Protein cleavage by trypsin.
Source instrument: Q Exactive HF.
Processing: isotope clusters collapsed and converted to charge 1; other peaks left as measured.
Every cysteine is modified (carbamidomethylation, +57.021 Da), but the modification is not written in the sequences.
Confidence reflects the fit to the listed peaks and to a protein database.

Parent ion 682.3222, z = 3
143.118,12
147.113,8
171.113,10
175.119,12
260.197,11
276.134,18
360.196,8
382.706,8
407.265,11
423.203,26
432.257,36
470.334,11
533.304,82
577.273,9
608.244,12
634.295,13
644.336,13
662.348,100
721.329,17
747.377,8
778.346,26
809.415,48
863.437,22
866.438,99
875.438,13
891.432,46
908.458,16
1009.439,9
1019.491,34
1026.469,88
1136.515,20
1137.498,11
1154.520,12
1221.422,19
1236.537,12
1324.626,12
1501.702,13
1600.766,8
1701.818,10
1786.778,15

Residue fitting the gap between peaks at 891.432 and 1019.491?
A residue mass of 128.059, that of glutamine (Q), matches the observed gap of 128.059.

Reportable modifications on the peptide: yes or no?
No modification to report.

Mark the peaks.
[(143.118, "int IG-CO"), (171.113, "int IG"), (175.119, "y1+"), (432.257, "y4+"), (533.304, "y5+"), (577.273, "int PDNHI"), (608.244, "b6+"), (634.295, "int PDNHIG"), (644.336, "y6-H2O+"), (662.348, "y6+"), (721.329, "b7+"), (778.346, "b8+"), (809.415, "y7+"), (863.437, "a9+"), (866.438, "y8+"), (891.432, "b9+"), (1009.439, "y9-NH3+"), (1019.491, "b10+"), (1026.469, "y9+"), (1136.515, "y10-H2O+"), (1137.498, "y10-NH3+"), (1154.520, "y10+"), (1236.537, "b12+"), (1324.626, "y12+")]

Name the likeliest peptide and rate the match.
SGPDNHIGIQCGFETGSIR
Match probability: 99%

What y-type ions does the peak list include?
y1, y4, y5, y6, y7, y8, y9, y10 and y12.

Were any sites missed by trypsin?
No missed sites.

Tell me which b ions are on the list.
b6, b7, b8, b9, b10 and b12.

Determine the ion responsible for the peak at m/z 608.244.
Assignment for m/z 608.244: b6+, i.e. the first 6 residues (SGPDNH), charge 1+.